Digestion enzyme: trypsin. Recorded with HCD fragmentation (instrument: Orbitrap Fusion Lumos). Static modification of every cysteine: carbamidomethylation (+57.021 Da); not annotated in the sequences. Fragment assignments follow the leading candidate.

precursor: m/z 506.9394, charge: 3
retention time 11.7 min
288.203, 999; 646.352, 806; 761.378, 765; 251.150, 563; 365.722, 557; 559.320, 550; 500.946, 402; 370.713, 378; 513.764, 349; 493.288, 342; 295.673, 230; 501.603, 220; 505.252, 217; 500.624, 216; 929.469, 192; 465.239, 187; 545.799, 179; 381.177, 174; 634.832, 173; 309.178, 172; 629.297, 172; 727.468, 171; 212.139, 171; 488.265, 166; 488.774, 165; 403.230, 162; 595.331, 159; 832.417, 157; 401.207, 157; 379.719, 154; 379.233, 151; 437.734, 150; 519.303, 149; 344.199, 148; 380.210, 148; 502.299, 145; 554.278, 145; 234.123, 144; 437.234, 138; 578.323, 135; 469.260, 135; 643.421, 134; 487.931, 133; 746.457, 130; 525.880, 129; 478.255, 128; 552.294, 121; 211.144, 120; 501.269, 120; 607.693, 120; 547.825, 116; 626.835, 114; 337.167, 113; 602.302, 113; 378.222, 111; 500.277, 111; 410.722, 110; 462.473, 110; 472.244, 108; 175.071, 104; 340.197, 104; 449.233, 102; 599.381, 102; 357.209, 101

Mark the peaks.
y2: 288.203
y3: 403.230
y4: 502.299
y5: 559.320
y6: 646.352
y7: 761.378
y8: 832.417
y9: 929.469
y9²⁺: 465.239
y10²⁺: 513.764
y11²⁺: 634.832
b2: 251.150
b3: 493.288
b4²⁺: 295.673
b5²⁺: 344.199
b6²⁺: 379.719
b7²⁺: 437.234
y10-NH3²⁺: 505.252
b6-H2O²⁺: 370.713
int K[+114.0429]P: 340.197
int PPAD: 381.177
b7²⁺+i: 437.734

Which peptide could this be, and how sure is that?
LHK[+114.0429]PPADSGVDLR - 99%

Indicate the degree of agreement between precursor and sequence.
Referenced to the computed m/z of 506.9390, the error is +0.9 ppm.